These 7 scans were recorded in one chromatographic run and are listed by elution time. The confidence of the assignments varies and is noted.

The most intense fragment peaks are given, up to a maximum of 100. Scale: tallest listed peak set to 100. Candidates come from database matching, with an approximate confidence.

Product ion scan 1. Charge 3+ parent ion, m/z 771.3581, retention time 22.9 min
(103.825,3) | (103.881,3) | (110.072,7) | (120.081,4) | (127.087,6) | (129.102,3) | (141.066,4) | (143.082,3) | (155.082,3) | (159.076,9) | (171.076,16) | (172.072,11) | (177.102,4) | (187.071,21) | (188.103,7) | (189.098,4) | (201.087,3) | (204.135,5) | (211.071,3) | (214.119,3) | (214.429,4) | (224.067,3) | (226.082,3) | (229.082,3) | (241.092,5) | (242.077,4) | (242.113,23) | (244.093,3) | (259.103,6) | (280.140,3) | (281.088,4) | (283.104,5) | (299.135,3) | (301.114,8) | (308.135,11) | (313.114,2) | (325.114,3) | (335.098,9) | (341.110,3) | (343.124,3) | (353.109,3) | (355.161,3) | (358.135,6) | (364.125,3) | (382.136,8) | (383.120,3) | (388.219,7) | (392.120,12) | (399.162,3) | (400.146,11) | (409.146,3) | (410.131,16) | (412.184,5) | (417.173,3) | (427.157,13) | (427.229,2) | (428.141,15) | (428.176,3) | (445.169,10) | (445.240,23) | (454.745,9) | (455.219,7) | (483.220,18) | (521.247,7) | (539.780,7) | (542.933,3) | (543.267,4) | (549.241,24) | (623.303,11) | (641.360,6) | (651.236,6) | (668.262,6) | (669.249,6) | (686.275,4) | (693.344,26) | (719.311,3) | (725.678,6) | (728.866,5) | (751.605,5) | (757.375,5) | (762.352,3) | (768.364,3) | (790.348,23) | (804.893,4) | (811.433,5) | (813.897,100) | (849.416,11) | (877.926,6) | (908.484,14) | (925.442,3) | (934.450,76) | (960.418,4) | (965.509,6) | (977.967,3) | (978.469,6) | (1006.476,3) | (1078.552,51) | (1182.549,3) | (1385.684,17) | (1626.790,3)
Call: GENGSP[Oxidation]GAP[Oxidation]GAP[Oxidation]GHP[Oxidation]GPP[Oxidation]GPVGPSGK 75%
Measured neutral mass: 2311.052 Da
Peak identities: y2 +GK at 204.135 | y4 +PS at 388.219 | y5 +G at 445.240 | y7 +PV at 641.360 | y9 +P[Oxidation]G at 811.433 | y10 +P at 908.484 | y10^2 at 454.745 | y11 +G at 965.509 | y12 +P[Oxidation] at 1078.552 | y12^2 at 539.780 | y15 +P[Oxidation]GH at 1385.684 | y15^2 at 693.344 | y16^2 +A at 728.866 | y17^2 +G at 757.375 | y18 +P[Oxidation] at 1626.790 | y18^2 at 813.897 | y19^2 +A at 849.416 | y20^2 +G at 877.926 | y22^2 +SP[Oxidation] at 977.967 | y23^2 +G at 1006.476 | b2 +GE at 187.071 | b3 +N at 301.114 | b4 +G at 358.135 | b5 +S at 445.169 | b8 +P[Oxidation]GA at 686.275 | y1-18 at 129.102 | y5-18 at 427.229 | y5-18^2 at 214.119 | y18-18^2 at 804.893 | b3-18 at 283.104 | b4-17 at 341.110 | b5-18 at 427.157 | b5-17 at 428.141 | b8-18 at 668.262 | b8-17 at 669.249 | a2 at 159.076 | a5 at 417.173 | internal GP-28 at 127.087 | internal P[Oxidation]G-28 at 143.082 | internal GP at 155.082 | internal P[Oxidation]G at 171.076 | internal NG at 172.072 | internal SP[Oxidation] at 201.087 | internal EN-18 at 226.082 | internal NGS-18 at 241.092 | internal P[Oxidation]GA at 242.113 | internal EN at 244.093 | internal NGS at 259.103 | internal GAP[Oxidation]G at 299.135 | internal P[Oxidation]GH at 308.135 | internal P[Oxidation]GAP[Oxidation] at 355.161 | internal P[Oxidation]GAP[Oxidation]G at 412.184 | internal P[Oxidation]GAP[Oxidation]GA at 483.220 | internal P[Oxidation]GAP[Oxidation]GH at 549.241 | immonium H at 110.072 | y22^2 isotope at 978.469

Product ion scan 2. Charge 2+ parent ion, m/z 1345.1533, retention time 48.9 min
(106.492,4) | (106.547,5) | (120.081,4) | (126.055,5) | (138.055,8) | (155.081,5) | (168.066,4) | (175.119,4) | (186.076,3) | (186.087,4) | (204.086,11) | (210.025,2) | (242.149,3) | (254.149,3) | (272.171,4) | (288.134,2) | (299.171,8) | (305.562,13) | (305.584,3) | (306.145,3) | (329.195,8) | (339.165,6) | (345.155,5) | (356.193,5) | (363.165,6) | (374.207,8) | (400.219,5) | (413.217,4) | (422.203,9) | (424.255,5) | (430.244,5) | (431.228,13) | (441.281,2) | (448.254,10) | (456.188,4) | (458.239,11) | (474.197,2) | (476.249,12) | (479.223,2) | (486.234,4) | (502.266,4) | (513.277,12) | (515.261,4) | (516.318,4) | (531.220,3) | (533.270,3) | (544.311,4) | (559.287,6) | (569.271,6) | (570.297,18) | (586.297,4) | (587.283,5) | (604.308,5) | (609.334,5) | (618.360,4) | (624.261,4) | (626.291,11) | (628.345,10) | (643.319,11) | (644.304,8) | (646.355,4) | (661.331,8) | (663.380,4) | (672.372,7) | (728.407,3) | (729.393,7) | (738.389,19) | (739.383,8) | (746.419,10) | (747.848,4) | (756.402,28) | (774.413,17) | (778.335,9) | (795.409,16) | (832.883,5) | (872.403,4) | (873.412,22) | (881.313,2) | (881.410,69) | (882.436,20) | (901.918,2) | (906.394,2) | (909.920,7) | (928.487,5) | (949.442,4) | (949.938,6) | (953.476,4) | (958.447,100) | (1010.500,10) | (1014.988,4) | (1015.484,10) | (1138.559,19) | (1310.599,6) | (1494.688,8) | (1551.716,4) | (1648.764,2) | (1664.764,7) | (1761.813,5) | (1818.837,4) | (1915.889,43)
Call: GFTGLQGLPGPP[Oxidation]GPSGDQGASGPAGPSGPR 75%
Measured neutral mass: 2688.292 Da
Peak identities: y1 +R at 175.119 | y2 +P at 272.171 | y3 +G at 329.195 | y5 +PS at 513.277 | y6 +G at 570.297 | y8 +PA at 738.389 | y9 +G at 795.409 | y10 +S at 882.436 | y11 +A at 953.476 | y12 +G at 1010.500 | y15 +GDQ at 1310.599 | y17 +PS at 1494.688 | y17^2 at 747.848 | y19 +P[Oxidation]G at 1664.764 | y19^2 at 832.883 | y20 +P at 1761.813 | y20^2 at 881.410 | y21 +G at 1818.837 | y21^2 at 909.920 | y22 +P at 1915.889 | y22^2 at 958.447 | y23^2 +L at 1014.988 | b3 +GFT at 306.145 | b4 +G at 363.165 | b5 +L at 476.249 | b6 +Q at 604.308 | b7 +G at 661.331 | b8 +L at 774.413 | b10 +PG at 928.487 | y20-18^2 at 872.403 | y22-18^2 at 949.442 | y22-17^2 at 949.938 | b3-18 at 288.134 | b4-18 at 345.155 | b5-18 at 458.239 | b6-18 at 586.297 | b6-17 at 587.283 | b7-18 at 643.319 | b7-17 at 644.304 | b8-18 at 756.402 | a5 at 448.254 | a8 at 746.419 | internal PG at 155.081 | internal QG at 186.087 | internal LQ at 242.149 | internal GLQ at 299.171 | internal PSGP at 339.165 | internal GLQG at 356.193 | internal TGLQ at 400.219 | internal PGPP[Oxidation]G at 422.203 | immonium F at 120.081 | y8 isotope at 739.383 | y23^2 isotope at 1015.484

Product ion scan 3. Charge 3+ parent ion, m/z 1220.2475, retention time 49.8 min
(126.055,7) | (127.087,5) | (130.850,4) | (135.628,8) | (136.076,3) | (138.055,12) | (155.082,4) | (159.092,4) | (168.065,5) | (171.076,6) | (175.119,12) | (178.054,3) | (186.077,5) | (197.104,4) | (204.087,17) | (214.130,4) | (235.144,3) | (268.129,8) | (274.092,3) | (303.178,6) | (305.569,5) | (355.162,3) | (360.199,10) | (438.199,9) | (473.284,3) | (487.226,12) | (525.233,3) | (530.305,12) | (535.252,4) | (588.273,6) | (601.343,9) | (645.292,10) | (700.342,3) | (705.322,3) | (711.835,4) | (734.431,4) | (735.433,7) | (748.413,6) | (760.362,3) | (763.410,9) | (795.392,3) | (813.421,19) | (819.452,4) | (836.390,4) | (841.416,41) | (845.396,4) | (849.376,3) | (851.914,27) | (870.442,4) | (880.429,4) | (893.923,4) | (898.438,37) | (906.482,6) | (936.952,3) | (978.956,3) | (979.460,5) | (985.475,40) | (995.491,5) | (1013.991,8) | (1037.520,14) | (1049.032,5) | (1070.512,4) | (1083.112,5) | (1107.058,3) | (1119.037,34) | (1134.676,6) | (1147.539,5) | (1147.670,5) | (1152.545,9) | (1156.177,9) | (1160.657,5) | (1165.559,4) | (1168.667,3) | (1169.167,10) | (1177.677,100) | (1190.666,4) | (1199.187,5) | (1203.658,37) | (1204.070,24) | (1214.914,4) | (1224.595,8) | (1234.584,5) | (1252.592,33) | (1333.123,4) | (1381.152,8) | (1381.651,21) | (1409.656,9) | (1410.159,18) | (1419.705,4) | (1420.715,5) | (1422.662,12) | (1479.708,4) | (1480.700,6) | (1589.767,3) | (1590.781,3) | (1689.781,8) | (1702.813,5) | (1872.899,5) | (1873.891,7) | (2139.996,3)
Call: GRSGETGPVGPP[Oxidation]GSP[Oxidation]GPP[Oxidation]GPP[Oxidation]GP[Oxidation]P[Oxidation]GPGIDMSAFAGLGQR 55% / GRSGETGPVGPP[Oxidation]GSP[Oxidation]GPP[Oxidation]GPP[Oxidation]GPP[Oxidation]GP[Oxidation]GIDMSAFAGLGQR 10% / GRSGETGPVGPP[Oxidation]GSP[Oxidation]GPP[Oxidation]GPP[Oxidation]GP[Oxidation]PGP[Oxidation]GIDMSAFAGLGQR 10%
Measured neutral mass: 3657.721 Da
Peak identities (first sequence): y1 +R at 175.119 | y2 +Q at 303.178 | y3 +G at 360.199 | y4 +L at 473.284 | y5 +G at 530.305 | y6 +A at 601.343 | y7 +F at 748.413 | y8 +A at 819.452 | y9 +S at 906.482 | y10 +M at 1037.520 | y11 +D at 1152.545 | y14 +PGI at 1419.705 | y16 +P[Oxidation]G at 1589.767 | y16^2 at 795.392 | y17 +P[Oxidation] at 1702.813 | y17^2 at 851.914 | y18^2 +G at 880.429 | y19 +P[Oxidation] at 1872.899 | y19^2 at 936.952 | y20^2 +P at 985.475 | y21^2 +G at 1013.991 | y22 +P[Oxidation] at 2139.996 | y22^2 at 1070.512 | y23^2 +P at 1119.037 | y24^2 +G at 1147.539 | y25^2 +P[Oxidation] at 1204.070 | y29^2 at 1381.152 | y30^2 +G at 1409.656 | b2 +GR at 214.130 | b5 +SGE at 487.226 | b6 +T at 588.273 | b7 +G at 645.292 | b9 +PV at 841.416 | b10 +G at 898.438 | b11 +P at 995.491 | b13 +P[Oxidation]G at 1165.559 | b14 +S at 1252.592 | b16 +P[Oxidation]G at 1422.662 | b16^2 at 711.835 | b17^2 +P at 760.362 | b19 +P[Oxidation]G at 1689.781 | b19^2 at 845.396 | b20^2 +P at 893.923 | b22^2 +P[Oxidation]G at 978.956 | b2-17 at 197.104 | b14-18 at 1234.584 | b19-18^2 at 836.390 | a9 at 813.421 | a10 at 870.442 | a14 at 1224.595 | internal GP-28 at 127.087 | internal GP at 155.082 | internal P[Oxidation]G at 171.076 | internal GPP[Oxidation] at 268.129 | internal PP[Oxidation]GS at 355.162 | internal P[Oxidation]GPP[Oxidation]G at 438.199 | internal PP[Oxidation]GSP[Oxidation]G at 525.233 | internal P[Oxidation]GPP[Oxidation]GP at 535.252 | b22^2 isotope at 979.460 | y29^2 isotope at 1381.651 | y30^2 isotope at 1410.159 | y14 isotope at 1420.715 | y16 isotope at 1590.781 | y19 isotope at 1873.891

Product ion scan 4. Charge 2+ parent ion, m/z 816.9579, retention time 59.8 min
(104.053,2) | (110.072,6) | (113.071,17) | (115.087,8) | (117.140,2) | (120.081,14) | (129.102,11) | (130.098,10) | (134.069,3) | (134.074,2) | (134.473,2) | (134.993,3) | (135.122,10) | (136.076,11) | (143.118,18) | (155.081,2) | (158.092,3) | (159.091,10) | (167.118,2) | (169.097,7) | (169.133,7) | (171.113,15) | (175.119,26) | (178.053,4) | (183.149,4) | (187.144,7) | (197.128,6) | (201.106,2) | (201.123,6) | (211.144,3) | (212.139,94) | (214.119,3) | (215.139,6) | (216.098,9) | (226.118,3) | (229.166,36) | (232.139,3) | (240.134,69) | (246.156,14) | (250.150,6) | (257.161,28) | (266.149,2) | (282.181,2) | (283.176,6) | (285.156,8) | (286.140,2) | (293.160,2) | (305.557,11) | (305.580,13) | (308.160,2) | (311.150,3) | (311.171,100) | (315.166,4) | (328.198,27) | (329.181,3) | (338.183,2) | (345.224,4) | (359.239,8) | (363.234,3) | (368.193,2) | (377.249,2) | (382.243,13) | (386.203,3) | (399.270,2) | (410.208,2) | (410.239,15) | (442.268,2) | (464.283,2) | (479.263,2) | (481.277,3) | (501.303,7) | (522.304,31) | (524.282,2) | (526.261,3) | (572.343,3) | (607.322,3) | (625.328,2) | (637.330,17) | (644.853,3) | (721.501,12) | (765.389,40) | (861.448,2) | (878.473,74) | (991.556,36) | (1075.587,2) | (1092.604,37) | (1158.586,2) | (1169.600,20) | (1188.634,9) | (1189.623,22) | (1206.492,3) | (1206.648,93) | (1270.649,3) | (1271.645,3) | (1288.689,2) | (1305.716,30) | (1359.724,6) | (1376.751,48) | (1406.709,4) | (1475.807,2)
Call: R[Deamidated]VAVNTLLQDYLAR 90%
Theoretical neutral mass: 1631.8995 Da | Measured neutral mass: 1631.901 Da
Peak identities: y1 +R at 175.119 | y2 +A at 246.156 | y3 +L at 359.239 | y4 +Y at 522.304 | y5 +D at 637.330 | y6 +Q at 765.389 | y7 +L at 878.473 | y8 +L at 991.556 | y9 +T at 1092.604 | y10 +N at 1206.648 | y11 +V at 1305.716 | y12 +A at 1376.751 | b2 +R[Deamidated]V at 257.161 | b3 +A at 328.198 | y1-17 at 158.092 | y7-17 at 861.448 | y9-17 at 1075.587 | y10-18 at 1188.634 | y10-17 at 1189.623 | y11-17 at 1288.689 | y11-17^2 at 644.853 | y12-17 at 1359.724 | b2-17 at 240.134 | b3-17 at 311.171 | b4-17 at 410.239 | b5-17 at 524.282 | b6-17 at 625.328 | a1 at 130.098 | a2 at 229.166 | internal VA-28 at 143.118 | internal VA at 171.113 | internal TL-28 at 187.144 | internal TL-18 at 197.128 | internal VN at 214.119 | internal TL at 215.139 | internal NT at 216.098 | internal AVN at 285.156 | internal VNT at 315.166 | internal NTL at 329.181 | internal AVNT at 386.203 | internal NTLL at 442.268 | immonium Y at 136.076

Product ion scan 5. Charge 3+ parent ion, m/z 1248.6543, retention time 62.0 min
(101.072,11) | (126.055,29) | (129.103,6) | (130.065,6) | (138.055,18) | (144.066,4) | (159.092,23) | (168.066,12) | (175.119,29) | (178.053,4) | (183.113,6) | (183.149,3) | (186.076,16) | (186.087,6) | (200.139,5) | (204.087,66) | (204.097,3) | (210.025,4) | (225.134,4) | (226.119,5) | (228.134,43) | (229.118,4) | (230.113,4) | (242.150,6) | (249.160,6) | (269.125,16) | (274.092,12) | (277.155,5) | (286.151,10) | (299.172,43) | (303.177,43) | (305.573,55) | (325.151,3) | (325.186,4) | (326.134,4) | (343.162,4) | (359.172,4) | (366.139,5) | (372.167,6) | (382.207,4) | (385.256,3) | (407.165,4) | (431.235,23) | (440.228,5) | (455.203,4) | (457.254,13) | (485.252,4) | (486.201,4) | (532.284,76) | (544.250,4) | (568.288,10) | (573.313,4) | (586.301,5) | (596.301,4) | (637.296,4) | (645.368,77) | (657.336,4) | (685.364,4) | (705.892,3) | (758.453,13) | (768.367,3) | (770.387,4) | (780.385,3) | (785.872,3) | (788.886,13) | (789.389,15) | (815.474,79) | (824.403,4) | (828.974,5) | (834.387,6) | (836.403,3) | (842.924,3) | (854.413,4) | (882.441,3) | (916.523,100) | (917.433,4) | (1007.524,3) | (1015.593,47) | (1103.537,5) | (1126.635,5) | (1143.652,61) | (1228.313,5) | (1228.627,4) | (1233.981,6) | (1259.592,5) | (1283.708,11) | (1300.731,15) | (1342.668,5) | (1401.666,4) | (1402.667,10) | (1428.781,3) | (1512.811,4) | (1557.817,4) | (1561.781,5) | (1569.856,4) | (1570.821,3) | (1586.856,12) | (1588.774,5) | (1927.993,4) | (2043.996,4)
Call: INAWTAQSNSAKEWLQVDLGTQRQ[Deamidated]VTGIITQGAR picked at isotope +2 65% / INAWTAQSNSAKEWLQVDLGTQ[Deamidated]RQVTGIITQGAR picked at isotope +2 15% / INAWTAQSN[Deamidated]SAKEWLQVDLGTQRQVTGIITQGAR picked at isotope +2 5%
Measured neutral mass: 3742.941 Da (M+2 peak)
Peak identities (first sequence): y1 +R at 175.119 | y3 +GA at 303.177 | y4 +Q at 431.235 | y5 +T at 532.284 | y6 +I at 645.368 | y7 +I at 758.453 | y8 +G at 815.474 | y9 +T at 916.523 | y10 +V at 1015.593 | y12 +RQ[Deamidated] at 1300.731 | y13 +Q at 1428.781 | y15 +GT at 1586.856 | b2 +IN at 228.134 | b3 +A at 299.172 | b4 +W at 485.252 | b5 +T at 586.301 | b6 +A at 657.336 | b13 at 1401.666 | y3-17 at 286.151 | y11-18 at 1126.635 | y12-17 at 1283.708 | y13-18^2 at 705.892 | y14-17 at 1512.811 | b5-18 at 568.288 | b7-17 at 768.367 | b8-18 at 854.413 | b14-17^2 at 785.872 | a2 at 200.139 | a4 at 457.254 | internal NA at 186.087 | internal DL at 229.118 | internal TQ at 230.113 | internal LQ at 242.150 | internal QVD at 343.162 | internal AWT at 359.172 | internal NAW at 372.167 | immonium Q at 101.072 | immonium W at 159.092 | b13 isotope at 1402.667

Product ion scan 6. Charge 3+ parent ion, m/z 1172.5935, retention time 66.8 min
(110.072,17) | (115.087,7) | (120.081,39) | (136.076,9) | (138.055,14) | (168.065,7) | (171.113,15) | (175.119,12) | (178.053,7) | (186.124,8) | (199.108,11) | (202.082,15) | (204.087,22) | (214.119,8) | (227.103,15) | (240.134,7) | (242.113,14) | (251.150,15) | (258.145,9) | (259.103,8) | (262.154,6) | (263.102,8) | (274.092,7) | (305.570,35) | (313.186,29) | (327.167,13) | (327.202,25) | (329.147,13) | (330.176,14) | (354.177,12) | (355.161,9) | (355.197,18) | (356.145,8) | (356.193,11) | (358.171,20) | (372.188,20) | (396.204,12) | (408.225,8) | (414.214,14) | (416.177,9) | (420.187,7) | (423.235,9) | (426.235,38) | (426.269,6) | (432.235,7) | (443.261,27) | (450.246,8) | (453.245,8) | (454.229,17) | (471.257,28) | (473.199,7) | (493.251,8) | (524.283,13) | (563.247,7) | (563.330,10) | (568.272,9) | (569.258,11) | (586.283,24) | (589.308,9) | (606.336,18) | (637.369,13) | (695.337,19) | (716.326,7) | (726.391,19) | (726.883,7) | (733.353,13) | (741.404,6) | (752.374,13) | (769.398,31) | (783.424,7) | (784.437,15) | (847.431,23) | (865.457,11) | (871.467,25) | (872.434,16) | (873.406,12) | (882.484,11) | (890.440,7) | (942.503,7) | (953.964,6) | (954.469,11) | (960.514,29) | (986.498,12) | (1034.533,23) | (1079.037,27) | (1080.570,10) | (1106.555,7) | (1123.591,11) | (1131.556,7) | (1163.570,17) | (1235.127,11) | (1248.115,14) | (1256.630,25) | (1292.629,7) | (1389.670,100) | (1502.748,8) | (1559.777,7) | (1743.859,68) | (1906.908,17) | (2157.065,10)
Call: LGSNVDFRIPTRHLYPSGLPEEYSFLTTFR picked at isotope +3 65% / LGSN[Deamidated]VDFRIPTRHLYPSGLPEEYSFLTTFR picked at isotope +2 20%
Measured neutral mass: 3514.759 Da (M+3 peak)
Peak identities (first sequence): y1 +R at 175.119 | y3 +TF at 423.235 | y4 +T at 524.283 | y5 +L at 637.369 | y6 +F at 784.437 | y7 +S at 871.467 | y8 +Y at 1034.533 | y9 +E at 1163.570 | y11 +PE at 1389.670 | y11^2 at 695.337 | y12 +L at 1502.748 | y13 +G at 1559.777 | y15 +PS at 1743.859 | y15^2 at 872.434 | y16 +Y at 1906.908 | y16^2 at 953.964 | y18 +HL at 2157.065 | y18^2 at 1079.037 | b2 +LG at 171.113 | b3 +S at 258.145 | b4 +N at 372.188 | b5 +V at 471.257 | b6 +D at 586.283 | b7 +F at 733.353 | b3-18 at 240.134 | b4-18 at 354.177 | b4-17 at 355.161 | b5-18 at 453.245 | b5-17 at 454.229 | b6-18 at 568.272 | b6-17 at 569.258 | b7-17 at 716.326 | a5 at 443.261 | internal NV-28 at 186.124 | internal PT at 199.108 | internal SN at 202.082 | internal NV at 214.119 | internal PE at 227.103 | internal PSG at 242.113 | internal HL at 251.150 | internal GSN at 259.103 | internal DF at 263.102 | internal NVD at 329.147 | internal PSGL at 355.197 | internal PEE at 356.145 | internal GSNV at 358.171 | internal HLY at 414.214 | internal SNVD at 416.177 | immonium H at 110.072 | immonium F at 120.081 | immonium Y at 136.076 | y16^2 isotope at 954.469

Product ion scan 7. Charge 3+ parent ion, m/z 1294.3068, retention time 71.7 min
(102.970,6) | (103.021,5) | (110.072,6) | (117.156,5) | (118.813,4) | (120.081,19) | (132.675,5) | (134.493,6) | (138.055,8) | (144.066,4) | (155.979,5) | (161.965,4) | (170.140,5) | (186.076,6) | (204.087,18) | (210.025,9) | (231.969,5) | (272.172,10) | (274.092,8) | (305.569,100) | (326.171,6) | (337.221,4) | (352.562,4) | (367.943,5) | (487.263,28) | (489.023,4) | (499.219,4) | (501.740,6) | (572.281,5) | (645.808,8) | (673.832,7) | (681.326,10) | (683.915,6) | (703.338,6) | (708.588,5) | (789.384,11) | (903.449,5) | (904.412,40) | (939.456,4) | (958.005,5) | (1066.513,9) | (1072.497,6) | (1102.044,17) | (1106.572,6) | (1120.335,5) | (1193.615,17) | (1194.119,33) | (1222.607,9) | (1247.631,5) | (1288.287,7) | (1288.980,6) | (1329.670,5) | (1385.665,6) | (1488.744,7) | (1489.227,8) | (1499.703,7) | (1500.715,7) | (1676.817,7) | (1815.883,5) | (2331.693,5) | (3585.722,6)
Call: HPP[Oxidation]LAAADDPAAFAMLAPLDALGHNYGVYTVTDQSPR picked at isotope +2 45% / HP[Oxidation]PLAAADDPAAFAMLAPLDALGHNYGVYTVTDQSPR picked at isotope +2 45%
Measured neutral mass: 3879.899 Da (M+2 peak)
Peak identities (first sequence): y2 +PR at 272.172 | y4 +QS at 487.263 | y6 +TD at 703.338 | y8 +TV at 903.449 | y9 +Y at 1066.513 | y11 +GV at 1222.607 | y12 +Y at 1385.665 | y13 +N at 1499.703 | y17^2 at 939.456 | y20^2 +PLD at 1102.044 | y22^2 +LA at 1194.119 | b8 at 789.384 | b9 +D at 904.412 | b11 +PA at 1072.497 | b12^2 +A at 572.281 | b13^2 +F at 645.808 | b14^2 +A at 681.326 | b17 +MLA at 1676.817 | b25^2 at 1247.631 | b29^2 at 1488.744 | internal PLD at 326.171 | immonium H at 110.072 | immonium F at 120.081 | b29^2 isotope at 1489.227 | y13 isotope at 1500.715

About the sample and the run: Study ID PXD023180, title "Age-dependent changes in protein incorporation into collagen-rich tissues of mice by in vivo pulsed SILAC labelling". Source organism: Mus musculus. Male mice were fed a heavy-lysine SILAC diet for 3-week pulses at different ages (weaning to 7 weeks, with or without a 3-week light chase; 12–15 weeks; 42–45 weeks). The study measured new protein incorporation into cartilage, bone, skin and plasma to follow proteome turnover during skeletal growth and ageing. Bone/cartilage: DTT/IAA, 4 M GuHCl, trypsin; plasma and cryomilled skin: urea/SDS extraction, methanol/chloroform precipitation, trypsin; C18 SPE. Nano-LC (50 cm EASY-Spray, 60 min gradient) on Orbitrap Fusion Lumos or Q Exactive HF. The sample: treatment: pulsed SILAC heavy lysine diet. For digestion, trypsin was used. The technique used to fragment the peptides was HCD.